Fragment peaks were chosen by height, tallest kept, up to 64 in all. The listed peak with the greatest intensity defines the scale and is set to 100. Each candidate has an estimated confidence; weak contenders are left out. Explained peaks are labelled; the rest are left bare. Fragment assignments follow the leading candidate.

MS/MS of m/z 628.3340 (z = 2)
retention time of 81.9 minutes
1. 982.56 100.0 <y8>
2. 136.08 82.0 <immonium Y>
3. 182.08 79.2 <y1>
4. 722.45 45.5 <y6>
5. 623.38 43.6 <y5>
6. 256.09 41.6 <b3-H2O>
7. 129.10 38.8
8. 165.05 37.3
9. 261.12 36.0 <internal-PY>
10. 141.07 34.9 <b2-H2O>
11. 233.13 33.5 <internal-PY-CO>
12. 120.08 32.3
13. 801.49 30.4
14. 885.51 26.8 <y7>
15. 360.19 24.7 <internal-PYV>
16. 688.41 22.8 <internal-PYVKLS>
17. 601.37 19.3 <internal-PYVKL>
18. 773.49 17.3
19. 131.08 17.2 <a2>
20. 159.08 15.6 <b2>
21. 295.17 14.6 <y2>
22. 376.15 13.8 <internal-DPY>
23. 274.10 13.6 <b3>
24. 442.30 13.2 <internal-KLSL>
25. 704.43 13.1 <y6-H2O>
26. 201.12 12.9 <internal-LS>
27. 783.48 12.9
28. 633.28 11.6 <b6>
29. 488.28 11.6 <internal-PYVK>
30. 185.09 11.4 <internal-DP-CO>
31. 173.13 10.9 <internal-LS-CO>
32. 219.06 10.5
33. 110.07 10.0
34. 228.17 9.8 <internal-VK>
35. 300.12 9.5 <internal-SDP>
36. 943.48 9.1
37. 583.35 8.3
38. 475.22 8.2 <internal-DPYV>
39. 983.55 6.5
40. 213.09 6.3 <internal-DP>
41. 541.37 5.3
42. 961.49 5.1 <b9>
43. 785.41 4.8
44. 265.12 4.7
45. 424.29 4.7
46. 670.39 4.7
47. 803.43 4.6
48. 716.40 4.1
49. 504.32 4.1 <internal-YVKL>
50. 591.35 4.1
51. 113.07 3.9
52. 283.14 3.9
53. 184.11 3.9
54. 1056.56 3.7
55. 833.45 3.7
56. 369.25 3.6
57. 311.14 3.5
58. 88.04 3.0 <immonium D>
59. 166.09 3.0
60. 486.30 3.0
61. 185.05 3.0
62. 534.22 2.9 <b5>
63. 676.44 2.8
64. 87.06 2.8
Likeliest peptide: ASDPYVKLSLY
Certainty: firm
Alternatives: -
PTMs: none
Molecular formula: C59H90N12O18
Share of listed intensity explained: 73%
Backbone bonds with an ion: 7 of 10
Protein: E3 ubiquitin-protein ligase NEDD4-like (NEDD4L, Q96PU5)
Measured neutral mass: 1254.653 Da

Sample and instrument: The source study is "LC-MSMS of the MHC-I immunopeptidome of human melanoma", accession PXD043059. The material is from Homo sapiens. Sample conditions: extract: MHC class I immunoprecipitated peptides. Peptides analyzed as is, no protease digest. Spectra from orbitrap.